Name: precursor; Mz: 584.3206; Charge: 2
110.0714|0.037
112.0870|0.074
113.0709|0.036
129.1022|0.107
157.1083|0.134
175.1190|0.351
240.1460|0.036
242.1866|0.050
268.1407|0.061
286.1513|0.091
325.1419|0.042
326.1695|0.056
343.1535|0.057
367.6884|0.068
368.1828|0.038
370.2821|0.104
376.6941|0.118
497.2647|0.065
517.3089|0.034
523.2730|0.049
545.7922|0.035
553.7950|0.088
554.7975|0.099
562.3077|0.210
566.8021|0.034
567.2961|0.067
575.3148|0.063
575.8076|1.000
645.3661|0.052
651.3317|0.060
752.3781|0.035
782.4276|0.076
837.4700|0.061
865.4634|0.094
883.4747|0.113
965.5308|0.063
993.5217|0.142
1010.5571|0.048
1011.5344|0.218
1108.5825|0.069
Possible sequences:
1) RQTHQTIQR: 0.99
Modified residues: none; Elemental formula: C47H82N20O15; Precursor error: -0.2 ppm; Cleavages seen: 8 of 8
Labelled peaks: 575.8076 = precursor-NH3++ | 175.1190 = y1 | 1011.5344 = y8 | 993.5217 = b8 | 157.1083 = y1-H2O | 376.6941 = b6++ | 883.4747 = y7 | 865.4634 = b7 | 286.1513 = y2-NH3 | 782.4276 = y6 | 112.0870 = immonium R-NH3 | 367.6884 = b6-H2O++ | 497.2647 = b8++ | 965.5308 = a8 | 575.3148 = precursor-H2O++ | 837.4700 = a7 | 268.1407 = b2-NH3 | 651.3317 = b5 | 326.1695 = b5++ | 645.3661 = y5 | 523.2730 = b4 | 368.1828 = b6-NH3++ | 110.0714 = immonium H | 752.3781 = b6 | 517.3089 = y4

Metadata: Protein cleavage by trypsin. Which instrument and fragmentation? Orbitrap Exploris 480 and HCD.